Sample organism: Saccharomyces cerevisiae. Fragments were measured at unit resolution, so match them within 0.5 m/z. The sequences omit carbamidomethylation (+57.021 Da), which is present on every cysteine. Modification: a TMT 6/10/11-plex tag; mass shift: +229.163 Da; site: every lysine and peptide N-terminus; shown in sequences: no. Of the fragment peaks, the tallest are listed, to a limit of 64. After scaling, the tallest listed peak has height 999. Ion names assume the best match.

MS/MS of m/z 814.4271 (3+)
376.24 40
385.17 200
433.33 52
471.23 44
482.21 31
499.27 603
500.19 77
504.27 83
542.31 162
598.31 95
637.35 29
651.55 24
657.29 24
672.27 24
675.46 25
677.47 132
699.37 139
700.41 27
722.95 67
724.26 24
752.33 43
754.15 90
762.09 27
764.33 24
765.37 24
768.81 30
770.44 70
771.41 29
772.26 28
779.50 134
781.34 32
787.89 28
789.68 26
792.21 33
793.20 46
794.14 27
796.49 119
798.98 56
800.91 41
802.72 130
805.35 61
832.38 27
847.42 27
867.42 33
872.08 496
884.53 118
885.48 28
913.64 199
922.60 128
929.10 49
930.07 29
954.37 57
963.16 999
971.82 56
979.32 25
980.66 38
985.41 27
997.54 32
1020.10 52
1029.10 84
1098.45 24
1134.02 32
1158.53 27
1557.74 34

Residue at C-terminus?
Arginine (R).

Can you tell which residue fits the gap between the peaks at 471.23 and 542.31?
That is a gap of 71.08, so it matches alanine (A) (residue mass 71.04).

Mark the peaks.
ion	m/z
y3 +PLR	385.17
y4 +N	499.27
y5 +V	598.31
y6 +T	699.37
y7 +A	770.44
y8 +N	884.53
y9 +I	997.54
y12++ +DCA	672.27
y15++ +GSL	800.91
b3 +VAA	471.23
b4 +A	542.31
b9	985.41
b10 +L	1098.45
b13++ +DCA	722.95
b14 +I	1557.74
b14++	779.50
b16++ +NA	872.08
b17++ +T	922.60
b19++ +VN	1029.10
b21++ +PL	1134.02
y4-NH3	482.21
y7-H2O	752.33
y8-NH3	867.42
b17-H2O++	913.64
b18-H2O++	963.16
b19-H2O++	1020.10
y4 M+1	500.19
y6 M+1	700.41
y7 M+1	771.41
y8 M+1	885.48

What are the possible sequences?
VAAAPDSGSLDCAINATVNPLR, near certain, 99%

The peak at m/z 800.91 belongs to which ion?
The peak at m/z 800.91 comes from y15++, that is, the last 15 residues (GSLDCAINATVNPLR), charge 2+.